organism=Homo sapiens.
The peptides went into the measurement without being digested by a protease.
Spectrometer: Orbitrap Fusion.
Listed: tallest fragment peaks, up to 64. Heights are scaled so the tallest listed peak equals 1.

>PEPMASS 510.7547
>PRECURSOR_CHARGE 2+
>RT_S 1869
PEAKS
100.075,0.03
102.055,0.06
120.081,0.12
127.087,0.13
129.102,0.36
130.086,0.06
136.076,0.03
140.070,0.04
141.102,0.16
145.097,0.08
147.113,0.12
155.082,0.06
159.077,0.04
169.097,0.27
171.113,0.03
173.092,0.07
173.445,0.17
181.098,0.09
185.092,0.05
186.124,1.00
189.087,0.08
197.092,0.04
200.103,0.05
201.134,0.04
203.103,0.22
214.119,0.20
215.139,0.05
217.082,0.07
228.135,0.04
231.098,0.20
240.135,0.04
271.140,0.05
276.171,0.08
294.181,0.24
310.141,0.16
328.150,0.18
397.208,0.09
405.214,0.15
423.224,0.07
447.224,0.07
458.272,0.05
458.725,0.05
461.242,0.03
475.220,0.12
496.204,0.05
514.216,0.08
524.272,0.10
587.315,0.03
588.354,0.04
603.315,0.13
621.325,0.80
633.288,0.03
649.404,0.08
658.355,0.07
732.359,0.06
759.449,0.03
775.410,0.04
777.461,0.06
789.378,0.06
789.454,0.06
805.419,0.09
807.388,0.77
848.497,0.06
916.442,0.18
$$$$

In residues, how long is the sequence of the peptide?
Length: 9 residues.

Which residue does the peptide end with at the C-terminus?
K (lysine).

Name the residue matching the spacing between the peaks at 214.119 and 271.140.
The gap equals 57.021 and corresponds to glycine (G), which has a residue mass of 57.021.

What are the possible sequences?
1. NVGEPTEFK, 99%

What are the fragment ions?
186.124 [a2]; 621.325 [y5]; 807.388 [y7]; 129.102 [y1-H2O]; 294.181 [y2]; 203.103 [internal TE-CO]; 214.119 [b2]; 231.098 [internal TE]; 328.150 [internal EPT]; 310.141 [internal EPT-H2O]; 405.214 [y3-H2O]; 603.315 [y5-H2O]; 147.113 [y1]; 475.220 [internal PTEF]; 120.081 [immonium F]; 524.272 [y4]; 276.171 [y2-H2O]; 423.224 [y3]; 732.359 [y6-H2O]; 130.086 [y1-NH3]; 789.378 [y7-H2O]; 102.055 [immonium E]; 271.140 [b3]; 197.092 [b2-NH3]

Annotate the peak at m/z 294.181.
m/z 294.181 is labelled y2, which refers to the last 2 residues (FK), charge 1+.

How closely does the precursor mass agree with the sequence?
The m/z should be 510.7535 in theory, so the error is +2.4 ppm.

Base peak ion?
That's a2 at m/z 186.124, in other words the first 2 residues (NV), charge 1+, minus CO.